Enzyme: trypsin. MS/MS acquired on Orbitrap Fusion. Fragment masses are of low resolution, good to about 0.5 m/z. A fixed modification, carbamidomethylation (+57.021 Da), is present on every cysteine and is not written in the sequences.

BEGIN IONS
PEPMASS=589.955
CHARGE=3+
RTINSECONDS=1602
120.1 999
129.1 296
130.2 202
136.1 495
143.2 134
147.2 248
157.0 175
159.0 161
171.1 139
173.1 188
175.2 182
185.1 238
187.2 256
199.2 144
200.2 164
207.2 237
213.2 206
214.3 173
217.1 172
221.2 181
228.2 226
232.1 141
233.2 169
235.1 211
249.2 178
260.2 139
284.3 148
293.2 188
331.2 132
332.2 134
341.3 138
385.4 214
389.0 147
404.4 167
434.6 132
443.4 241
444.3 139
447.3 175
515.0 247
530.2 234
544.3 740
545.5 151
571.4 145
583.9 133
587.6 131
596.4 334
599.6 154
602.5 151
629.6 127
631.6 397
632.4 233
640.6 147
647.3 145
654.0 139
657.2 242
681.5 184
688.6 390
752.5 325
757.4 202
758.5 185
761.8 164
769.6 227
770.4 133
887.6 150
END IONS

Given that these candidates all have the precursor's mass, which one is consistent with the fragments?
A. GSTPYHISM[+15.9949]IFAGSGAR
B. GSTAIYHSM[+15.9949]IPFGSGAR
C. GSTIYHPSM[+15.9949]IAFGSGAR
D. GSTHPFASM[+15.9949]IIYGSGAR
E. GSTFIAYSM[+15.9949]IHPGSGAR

GSTFIAYSM[+15.9949]IHPGSGAR, listed as E. Matched b and y ions stand at 4 for A, 4 for B, 4 for C, 4 for D and 10 for E.

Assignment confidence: 0.99
Annotated peaks: 120.1 [immonium F]; 136.1 [immonium Y]; 175.2 [y(1)]; 228.2 [b(3)-H2O or y(2)-H2O]; 447.3 [y(5)]; 515.0 [y(10)++]; 544.3 [y(6)]; 545.5 [y(6) M+1]; 596.4 [y(11)++]; 631.6 [y(12)++]; 681.5 [y(7)]; 688.6 [y(13)++]; 761.8 [y(14)++ or b(15)++]